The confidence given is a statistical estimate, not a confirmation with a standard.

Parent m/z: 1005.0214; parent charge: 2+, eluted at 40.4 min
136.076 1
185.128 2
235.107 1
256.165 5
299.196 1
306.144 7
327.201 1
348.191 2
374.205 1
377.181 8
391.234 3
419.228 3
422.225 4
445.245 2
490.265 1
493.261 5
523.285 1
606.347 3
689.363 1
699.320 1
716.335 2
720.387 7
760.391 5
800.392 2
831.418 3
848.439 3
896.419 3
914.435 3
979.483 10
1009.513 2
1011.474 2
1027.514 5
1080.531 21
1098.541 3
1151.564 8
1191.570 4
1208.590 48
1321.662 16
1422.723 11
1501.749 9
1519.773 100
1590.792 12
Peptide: IAAYAPTLGATMQNIASSTK, high, 99%
Molecular formula: C87H145N23O29S
Bond coverage: 15 of 19
From protein: Uncharacterized protein (PPAR00522_LOCUS11476, A0A7S0UXZ8)
Position in protein: 376-395
Order not shown by the fragments: I1-A2, S17-K20
Matched peaks: imm. Y = 136.076 | b2 = 185.128 | internal AY = 235.107 | b3 = 256.165 | internal AAY = 306.144 | internal AAYA = 377.181 | a4 = 391.234 | b4 = 419.228 | y4 = 422.225 | b5 = 490.265 | y5 = 493.261 | y6 = 606.347 | y7 = 720.387 | y15++ = 760.391 | y8-NH3 = 831.418 | y8 = 848.439 | y9 = 979.483 | y10 = 1080.531 | y11 = 1151.564 | y12-NH3 = 1191.570 | y12 = 1208.590 | y13 = 1321.662 | y14 = 1422.723 | y15 = 1519.773

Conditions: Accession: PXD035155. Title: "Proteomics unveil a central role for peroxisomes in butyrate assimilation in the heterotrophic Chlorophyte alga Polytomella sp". Species: Polytomella sp. SAG 198.80. Experimental condition: strain: SAG 198.80; material: cells; medium: HBP medium with butyrate (1 gC/L); time: exponential growth phase. Digest: trypsin. The mass spectrometer used for acquisition was Q Exactive HF.